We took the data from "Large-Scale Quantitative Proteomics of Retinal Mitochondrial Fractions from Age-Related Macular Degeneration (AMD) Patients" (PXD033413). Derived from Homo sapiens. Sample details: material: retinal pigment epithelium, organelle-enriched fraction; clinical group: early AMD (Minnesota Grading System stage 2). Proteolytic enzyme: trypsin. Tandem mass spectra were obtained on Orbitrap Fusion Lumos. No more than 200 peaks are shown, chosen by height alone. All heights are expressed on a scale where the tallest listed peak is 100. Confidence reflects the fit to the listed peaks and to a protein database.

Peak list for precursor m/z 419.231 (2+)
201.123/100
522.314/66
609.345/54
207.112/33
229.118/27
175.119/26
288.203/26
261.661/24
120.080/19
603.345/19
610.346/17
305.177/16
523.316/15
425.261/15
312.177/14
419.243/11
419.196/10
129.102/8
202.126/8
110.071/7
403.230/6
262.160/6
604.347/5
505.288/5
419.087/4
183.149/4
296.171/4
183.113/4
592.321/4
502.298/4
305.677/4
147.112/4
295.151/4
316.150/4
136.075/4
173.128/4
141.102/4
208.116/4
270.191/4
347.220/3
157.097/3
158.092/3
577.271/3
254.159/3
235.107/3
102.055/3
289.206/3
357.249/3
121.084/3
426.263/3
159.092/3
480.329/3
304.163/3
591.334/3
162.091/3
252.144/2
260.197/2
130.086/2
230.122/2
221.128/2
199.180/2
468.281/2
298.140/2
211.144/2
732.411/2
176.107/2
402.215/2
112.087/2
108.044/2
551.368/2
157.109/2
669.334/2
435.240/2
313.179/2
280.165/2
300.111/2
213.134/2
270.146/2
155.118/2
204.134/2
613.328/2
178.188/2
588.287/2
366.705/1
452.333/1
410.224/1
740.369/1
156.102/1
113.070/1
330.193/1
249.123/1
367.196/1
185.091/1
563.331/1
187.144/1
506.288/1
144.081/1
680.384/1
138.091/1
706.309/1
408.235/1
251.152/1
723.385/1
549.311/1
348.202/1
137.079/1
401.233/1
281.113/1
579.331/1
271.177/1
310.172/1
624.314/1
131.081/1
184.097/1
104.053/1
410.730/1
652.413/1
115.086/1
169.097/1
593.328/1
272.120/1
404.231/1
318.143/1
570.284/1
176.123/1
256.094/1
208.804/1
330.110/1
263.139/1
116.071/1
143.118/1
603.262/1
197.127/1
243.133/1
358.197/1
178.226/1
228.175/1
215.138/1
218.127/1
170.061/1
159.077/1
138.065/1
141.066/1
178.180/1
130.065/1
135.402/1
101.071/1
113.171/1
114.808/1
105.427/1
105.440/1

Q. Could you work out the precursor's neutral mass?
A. 836.447 Da, found by subtracting 1.00728 from the m/z and multiplying the difference by 2.

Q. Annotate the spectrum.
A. 110.07 H immonium; 112.09 R-NH3 immonium; 157.10 internal SP-CO; 157.11 y1-H2O; 158.09 y1-NH3; 175.12 y1; 176.12 y1 13C; 183.15 internal PL-CO; 185.09 internal SP; 201.12 a2; 202.13 a2 13C; 211.14 internal PL; 229.12 b2; 230.12 b2 13C; 251.15 internal LH; 261.66 y4++; 262.16 y4++ 13C; 295.15 y2-NH3; 296.17 y5-H2O++; 298.14 b3-H2O; 305.18 y5++; 305.68 y5++ 13C; 312.18 y2; 313.18 y2 13C; 316.15 b3; 348.20 internal PLH; 408.24 y3-NH3; 410.22 precursor-H2O++; 410.73 precursor-H2O++ 13C; 425.26 y3; 426.26 y3 13C; 505.29 y4-NH3; 506.29 y4-NH3 13C; 522.31 y4; 523.32 y4 13C; 591.33 y5-H2O; 592.32 y5-NH3; 593.33 y5-NH3 13C; 609.35 y5; 610.35 y5 13C

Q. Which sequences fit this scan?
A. DLSPLHR (98%)